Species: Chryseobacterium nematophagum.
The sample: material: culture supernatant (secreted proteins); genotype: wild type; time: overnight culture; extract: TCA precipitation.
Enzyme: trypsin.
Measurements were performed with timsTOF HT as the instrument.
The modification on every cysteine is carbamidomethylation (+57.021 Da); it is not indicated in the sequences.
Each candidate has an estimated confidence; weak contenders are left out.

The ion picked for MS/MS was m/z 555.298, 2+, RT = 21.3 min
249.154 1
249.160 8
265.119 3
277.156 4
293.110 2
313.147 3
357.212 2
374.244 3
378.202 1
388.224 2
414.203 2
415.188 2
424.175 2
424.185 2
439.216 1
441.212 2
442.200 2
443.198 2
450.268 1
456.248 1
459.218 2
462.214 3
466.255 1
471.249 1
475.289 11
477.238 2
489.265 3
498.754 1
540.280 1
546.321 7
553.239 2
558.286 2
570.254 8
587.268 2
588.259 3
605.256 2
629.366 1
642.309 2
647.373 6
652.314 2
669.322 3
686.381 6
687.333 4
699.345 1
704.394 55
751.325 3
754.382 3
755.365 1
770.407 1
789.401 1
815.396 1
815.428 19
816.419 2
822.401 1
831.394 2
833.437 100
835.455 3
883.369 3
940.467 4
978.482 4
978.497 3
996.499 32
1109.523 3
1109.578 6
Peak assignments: 374.244 y3 | 475.289 y4 | 546.321 y5 | 647.373 y6 | 704.394 y7 | 833.437 y8 | 996.499 y9 | 498.754 y9++ | 277.156 b2 | 357.212 y3-NH3 | 629.366 y6-H2O | 686.381 y7-H2O | 815.428 y8-H2O | 816.419 y8-NH3 | 978.482 y9-H2O | 249.160 a2 | 378.202 a3 | 1109.578 precursor
Suggested sequence: IYEGTATQVK (prob. 99%)
Elemental formula: C49H80N12O17 | Explained intensity: 73% | Backbone bonds with an ion: 7 of 9 | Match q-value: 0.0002 | Neutral mass: 1108.581 Da